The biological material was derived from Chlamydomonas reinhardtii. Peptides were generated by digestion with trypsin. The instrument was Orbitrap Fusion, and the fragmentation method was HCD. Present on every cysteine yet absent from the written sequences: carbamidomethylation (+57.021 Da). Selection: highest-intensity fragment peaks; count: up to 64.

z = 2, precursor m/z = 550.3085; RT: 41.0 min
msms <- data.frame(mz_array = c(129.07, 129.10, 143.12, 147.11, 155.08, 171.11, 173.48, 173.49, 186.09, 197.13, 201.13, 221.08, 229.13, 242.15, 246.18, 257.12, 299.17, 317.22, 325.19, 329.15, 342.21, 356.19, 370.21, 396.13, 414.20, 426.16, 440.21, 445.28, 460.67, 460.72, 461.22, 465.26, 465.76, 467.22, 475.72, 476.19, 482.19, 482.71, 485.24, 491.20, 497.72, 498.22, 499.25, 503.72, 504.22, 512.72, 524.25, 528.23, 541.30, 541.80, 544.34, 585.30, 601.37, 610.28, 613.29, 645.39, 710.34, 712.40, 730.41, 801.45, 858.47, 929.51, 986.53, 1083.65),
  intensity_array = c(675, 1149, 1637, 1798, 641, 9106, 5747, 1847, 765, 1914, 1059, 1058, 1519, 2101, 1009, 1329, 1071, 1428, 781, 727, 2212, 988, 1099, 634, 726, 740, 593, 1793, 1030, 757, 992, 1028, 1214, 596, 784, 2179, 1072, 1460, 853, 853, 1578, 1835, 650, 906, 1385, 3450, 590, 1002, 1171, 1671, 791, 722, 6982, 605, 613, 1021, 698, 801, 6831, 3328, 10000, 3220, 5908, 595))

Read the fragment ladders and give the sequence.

Precursor at m/z 550.3085 and 2+, hence neutral mass 1098.602 Da.

The y ladder begins at 19.018 (water plus a proton) and is read from the C-terminus:
y1 147.11: +128.09 = K
y2 246.18: +99.07 = V
y3 317.22: +71.04 = A
y4 445.28: +128.06 = Q
y5 544.34: +99.06 = V
y6 601.37: +57.03 = G
y7 730.41: +129.04 = E
y8 801.45: +71.04 = A
y9 858.47: +57.02 = G
y10 929.51: +71.04 = A
y11 986.53: +57.02 = G
Subtract the last y ion from the whole peptide (MH+): 113.08 = L/I

b series, N-terminal residue first, counted from a proton (1.007):
b2 171.11: +170.10 = a mass that would fit A + V, or G + L/I
b3 242.15: +71.04 = A
b4 299.17: +57.02 = G
b5 370.21: +71.04 = A
b6 499.25: +129.04 = E

With a calculated mass of 1098.603 Da, LGAGAEGVQAVK is the matched peptide. The mass differences alone cannot distinguish L from I.

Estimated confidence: 99%
Interpreted peaks:
147.11  y(1)
246.18  y(2)
317.22  y(3)
445.28  y(4)
544.34  y(5)
601.37  y(6)
730.41  y(7)
801.45  y(8)
858.47  y(9)
929.51  y(10)
465.26  y(10)^2
986.53  y(11)
171.11  b(2)
242.15  b(3)
299.17  b(4)
370.21  b(5)
499.25  b(6)
129.10  y(1)-H2O
712.40  y(7)-H2O
143.12  a(2)
342.21  a(5)
541.30  precursor-H2O^2
129.07  int GA
186.09  int GAG
257.12  int GAGA
329.15  int AGAE
356.19  int GVQA
414.20  int EGVQ
465.76  y(10)^2 13C